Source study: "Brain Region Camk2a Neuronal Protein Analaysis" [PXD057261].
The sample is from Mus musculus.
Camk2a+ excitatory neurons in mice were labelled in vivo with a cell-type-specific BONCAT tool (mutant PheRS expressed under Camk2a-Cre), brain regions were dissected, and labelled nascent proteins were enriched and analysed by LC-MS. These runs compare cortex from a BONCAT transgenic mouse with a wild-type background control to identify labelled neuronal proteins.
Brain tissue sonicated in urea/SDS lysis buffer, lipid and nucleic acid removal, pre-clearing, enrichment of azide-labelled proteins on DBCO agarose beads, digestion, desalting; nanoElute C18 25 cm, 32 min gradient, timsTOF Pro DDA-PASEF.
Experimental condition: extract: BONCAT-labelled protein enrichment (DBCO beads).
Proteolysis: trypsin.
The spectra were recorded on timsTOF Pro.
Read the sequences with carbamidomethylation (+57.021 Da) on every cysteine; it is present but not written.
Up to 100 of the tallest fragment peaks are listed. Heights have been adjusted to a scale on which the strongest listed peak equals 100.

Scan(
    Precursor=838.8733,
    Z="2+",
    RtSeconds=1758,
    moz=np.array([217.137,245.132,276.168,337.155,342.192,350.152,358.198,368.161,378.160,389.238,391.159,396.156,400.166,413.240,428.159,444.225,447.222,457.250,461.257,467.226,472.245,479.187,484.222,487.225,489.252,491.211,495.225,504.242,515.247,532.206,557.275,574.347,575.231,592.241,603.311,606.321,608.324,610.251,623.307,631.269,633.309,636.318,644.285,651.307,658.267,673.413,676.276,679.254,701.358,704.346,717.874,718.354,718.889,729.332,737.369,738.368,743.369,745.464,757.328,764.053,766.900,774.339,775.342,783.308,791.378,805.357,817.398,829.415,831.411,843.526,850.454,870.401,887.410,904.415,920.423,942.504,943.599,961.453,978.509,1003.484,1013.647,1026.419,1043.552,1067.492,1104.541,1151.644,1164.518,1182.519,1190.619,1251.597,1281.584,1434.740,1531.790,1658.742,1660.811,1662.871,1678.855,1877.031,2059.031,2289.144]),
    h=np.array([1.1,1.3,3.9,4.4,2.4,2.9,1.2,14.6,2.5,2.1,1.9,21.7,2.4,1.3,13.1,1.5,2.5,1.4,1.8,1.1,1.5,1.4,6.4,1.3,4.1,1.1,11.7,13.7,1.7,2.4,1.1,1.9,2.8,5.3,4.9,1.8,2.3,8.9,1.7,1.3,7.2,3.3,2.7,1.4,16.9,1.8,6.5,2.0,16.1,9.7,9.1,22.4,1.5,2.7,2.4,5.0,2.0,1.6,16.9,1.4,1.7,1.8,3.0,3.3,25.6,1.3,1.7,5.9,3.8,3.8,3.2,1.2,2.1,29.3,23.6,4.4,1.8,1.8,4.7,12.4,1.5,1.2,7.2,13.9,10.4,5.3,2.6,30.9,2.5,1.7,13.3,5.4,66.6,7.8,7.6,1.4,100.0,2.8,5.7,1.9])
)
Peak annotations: 389.238: y3; 633.309: y5; 704.346: y6; 791.378: y7; 920.423: y8; 1067.492: y9; 1182.519: y10; 1281.584: y11; 396.156: b3; 495.225: b4; 610.251: b5; 1164.518: y10-H2O; 592.241: b5-H2O; 1026.419: b9-H2O; 368.161: a3; 467.226: a4; 491.211: int. VDFE
Interpretation: [Formyl]-FGYVDFESAEDLEK (85%)
PTMs: formylation on the N-terminus | Calculated mass: 1675.7253 Da | Bonds covered: 8 of 13 | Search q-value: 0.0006 | Observed mass: 1675.732 Da